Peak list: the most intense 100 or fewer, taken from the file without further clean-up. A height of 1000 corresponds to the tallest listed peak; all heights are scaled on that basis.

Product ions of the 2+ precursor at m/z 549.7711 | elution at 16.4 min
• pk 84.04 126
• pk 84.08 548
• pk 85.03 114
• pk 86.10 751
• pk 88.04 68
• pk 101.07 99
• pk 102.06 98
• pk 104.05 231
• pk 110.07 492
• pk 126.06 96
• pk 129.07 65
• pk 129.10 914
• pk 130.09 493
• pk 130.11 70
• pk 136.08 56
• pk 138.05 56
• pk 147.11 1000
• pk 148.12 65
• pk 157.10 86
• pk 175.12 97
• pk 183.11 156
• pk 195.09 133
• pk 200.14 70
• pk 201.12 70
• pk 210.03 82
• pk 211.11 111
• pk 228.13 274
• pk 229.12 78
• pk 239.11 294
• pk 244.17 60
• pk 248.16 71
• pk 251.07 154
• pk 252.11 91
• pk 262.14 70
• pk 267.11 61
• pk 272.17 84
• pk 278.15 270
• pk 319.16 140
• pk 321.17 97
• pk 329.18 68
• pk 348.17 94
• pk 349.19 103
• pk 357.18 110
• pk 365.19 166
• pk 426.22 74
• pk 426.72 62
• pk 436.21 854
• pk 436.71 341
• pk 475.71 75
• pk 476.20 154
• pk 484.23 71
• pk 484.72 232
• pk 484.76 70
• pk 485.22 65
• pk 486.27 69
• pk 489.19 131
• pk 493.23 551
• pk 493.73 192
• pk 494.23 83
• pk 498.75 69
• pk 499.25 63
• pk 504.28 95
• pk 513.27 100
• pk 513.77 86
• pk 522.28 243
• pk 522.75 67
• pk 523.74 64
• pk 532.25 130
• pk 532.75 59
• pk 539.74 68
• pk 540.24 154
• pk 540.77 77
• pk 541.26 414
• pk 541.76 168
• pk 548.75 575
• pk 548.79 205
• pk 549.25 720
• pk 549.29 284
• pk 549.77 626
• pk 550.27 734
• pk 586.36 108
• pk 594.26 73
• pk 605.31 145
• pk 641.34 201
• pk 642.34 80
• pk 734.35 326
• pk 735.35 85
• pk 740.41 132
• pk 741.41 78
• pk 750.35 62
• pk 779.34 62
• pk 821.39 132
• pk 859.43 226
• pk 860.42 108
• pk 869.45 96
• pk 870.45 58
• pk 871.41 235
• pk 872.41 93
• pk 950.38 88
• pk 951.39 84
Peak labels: y1 at 147.11 | y1-H2O at 129.10 | y7^2+ at 436.21 | imm. L/I at 86.10 | prec^2+ isotope at 550.27 | prec^2+ at 549.77 | y8^2+ at 493.23 | imm. K-NH3 at 84.08 | y1-NH3 at 130.09 | imm. H at 110.07 | prec-NH3^2+ at 541.26 | y7^2+ isotope at 436.71 | y6 at 734.35 | internal HE-CO at 239.11 | b2 at 228.13 | y2 at 278.15 | y7 at 871.41 | y8-NH3^2+ at 484.72 | imm. M at 104.05 | y8^2+ isotope at 493.73 | prec-NH3^2+ isotope at 541.76 | b3 at 365.19 | y5 at 605.31 | b7 at 821.39 | imm. E-H2O at 84.04 | b2-NH3 at 211.11 | y3 at 349.19 | imm. Q at 101.07 | imm. E at 102.06 | b3-NH3 at 348.17 | y7 isotope at 872.41 | internal NH at 252.11 | y6 isotope at 735.35 | y8^2+ 2nd isotope at 494.23 | prec-H2O^2+ at 540.77 | y8-H2O^2+ at 484.23 | y1-H2O isotope at 130.11 | a2 at 200.14 | y1 isotope at 148.12 | y8-NH3^2+ isotope at 485.22 | b6 at 750.35 | internal HE at 267.11
Ranked matches:
#1 INHEQQAMK: 99%
Mass error: -1.0 ppm; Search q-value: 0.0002; Protein: AAA+ ATPase domain-containing protein (PLOB_00038389, A0ABN8P7A8); Location: 49-57; Stretches of unproven order: none

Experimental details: The biological material was derived from Porites lobata. Conditions of this sample: material: coral fragment; extract: host S9 post-mitochondrial protein fraction, tryptic digest. Digestion of the proteins employed trypsin. Tandem mass spectra were obtained on Q Exactive by means of HCD fragmentation.